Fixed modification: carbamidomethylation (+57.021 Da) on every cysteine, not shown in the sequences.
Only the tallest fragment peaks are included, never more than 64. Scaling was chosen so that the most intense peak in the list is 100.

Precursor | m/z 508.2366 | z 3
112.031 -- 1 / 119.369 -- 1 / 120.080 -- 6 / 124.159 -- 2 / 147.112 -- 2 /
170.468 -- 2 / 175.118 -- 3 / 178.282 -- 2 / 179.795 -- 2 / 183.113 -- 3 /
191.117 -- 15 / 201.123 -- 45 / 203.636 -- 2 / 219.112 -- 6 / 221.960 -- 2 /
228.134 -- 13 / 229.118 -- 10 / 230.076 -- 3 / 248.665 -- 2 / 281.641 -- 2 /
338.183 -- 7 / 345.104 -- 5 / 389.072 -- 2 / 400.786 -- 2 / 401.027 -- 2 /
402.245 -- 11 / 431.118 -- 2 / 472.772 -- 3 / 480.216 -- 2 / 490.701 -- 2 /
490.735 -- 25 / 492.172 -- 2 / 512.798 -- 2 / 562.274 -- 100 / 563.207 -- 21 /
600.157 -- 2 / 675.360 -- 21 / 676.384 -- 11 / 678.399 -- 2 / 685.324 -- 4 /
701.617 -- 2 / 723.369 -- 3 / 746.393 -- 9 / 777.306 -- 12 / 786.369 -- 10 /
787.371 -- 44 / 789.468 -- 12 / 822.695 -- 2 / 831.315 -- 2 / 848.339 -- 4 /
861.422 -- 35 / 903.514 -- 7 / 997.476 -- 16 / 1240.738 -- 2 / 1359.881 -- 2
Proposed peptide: AFDNDVDALCNLR, probability 0.99
Mods: only the fixed ones | Precursor mass error: -0.1 ppm | Explained intensity: 54% | Cleavages seen: 8 of 12 | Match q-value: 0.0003 | Protein: Propionyl-CoA carboxylase beta chain, mitochondrial (Pccb, Q99MN9) | Measured neutral mass: 1521.688 Da | Stretches of unproven order: A1-F2, D3-D5, N11-L12
Assigned peaks:
- y1 +R, 175.12
- y3 +NL, 402.25
- y4 +C, 562.27
- y4^2, 281.64
- y5 +L, 675.36
- y5^2, 338.18
- y6 +A, 746.39
- y7 +D, 861.42
- b2 +AF, 219.11
- b5 +DND, 563.21
- b7 +VD, 777.31
- b8 +A, 848.34
- b8-17, 831.32
- a2, 191.12
- internal-NL, 228.13
- internal-DN, 230.08
- internal-DND, 345.10
- internal-FDND, 492.17
- imm(F), 120.08

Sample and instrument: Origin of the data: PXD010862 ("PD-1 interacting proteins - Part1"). The origin of the sample is Mus musculus. Proteins were cut into peptides with trypsin. These spectra were measured on Orbitrap Fusion Lumos. Note that fragments of known charge are reported as if singly charged.